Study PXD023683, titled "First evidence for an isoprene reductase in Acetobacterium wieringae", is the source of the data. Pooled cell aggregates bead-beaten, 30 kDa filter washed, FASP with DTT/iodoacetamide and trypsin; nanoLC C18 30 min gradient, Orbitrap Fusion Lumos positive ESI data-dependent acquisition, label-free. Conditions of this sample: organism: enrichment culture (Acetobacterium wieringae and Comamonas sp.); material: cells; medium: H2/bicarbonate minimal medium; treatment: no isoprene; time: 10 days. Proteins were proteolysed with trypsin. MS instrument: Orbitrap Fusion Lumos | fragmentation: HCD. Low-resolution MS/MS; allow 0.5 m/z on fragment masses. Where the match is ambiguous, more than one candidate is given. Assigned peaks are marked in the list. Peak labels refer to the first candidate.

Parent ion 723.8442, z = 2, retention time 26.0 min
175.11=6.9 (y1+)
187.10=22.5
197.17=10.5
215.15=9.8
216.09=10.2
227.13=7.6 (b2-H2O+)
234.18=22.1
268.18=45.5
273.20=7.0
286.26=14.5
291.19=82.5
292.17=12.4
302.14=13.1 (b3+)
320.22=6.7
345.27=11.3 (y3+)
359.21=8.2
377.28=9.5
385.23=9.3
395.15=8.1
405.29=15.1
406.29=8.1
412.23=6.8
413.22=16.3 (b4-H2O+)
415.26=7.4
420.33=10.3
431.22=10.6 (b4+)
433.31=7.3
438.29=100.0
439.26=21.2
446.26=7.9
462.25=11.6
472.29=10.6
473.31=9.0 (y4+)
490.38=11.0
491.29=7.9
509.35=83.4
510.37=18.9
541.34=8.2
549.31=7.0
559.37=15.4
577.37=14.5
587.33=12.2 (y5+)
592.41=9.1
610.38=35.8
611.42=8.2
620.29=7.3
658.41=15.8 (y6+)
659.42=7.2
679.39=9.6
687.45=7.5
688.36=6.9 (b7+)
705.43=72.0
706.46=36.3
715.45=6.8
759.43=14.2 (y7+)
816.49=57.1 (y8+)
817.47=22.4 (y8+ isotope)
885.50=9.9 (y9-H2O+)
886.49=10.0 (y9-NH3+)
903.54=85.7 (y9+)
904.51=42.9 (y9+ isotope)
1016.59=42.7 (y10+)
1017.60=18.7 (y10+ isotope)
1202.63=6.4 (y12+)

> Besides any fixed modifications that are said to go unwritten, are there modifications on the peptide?
No, nothing to report.

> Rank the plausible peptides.
  EDGELSGTANQGLR (99%)

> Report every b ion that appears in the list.
b3, b4 and b7.

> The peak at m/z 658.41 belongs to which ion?
You are looking at y6+ at m/z 658.41, which corresponds to the last 6 residues (ANQGLR), charge 1+.

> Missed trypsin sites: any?
None.

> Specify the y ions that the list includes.
y1, y3, y4, y5, y6, y7, y8, y9, y10 and y12.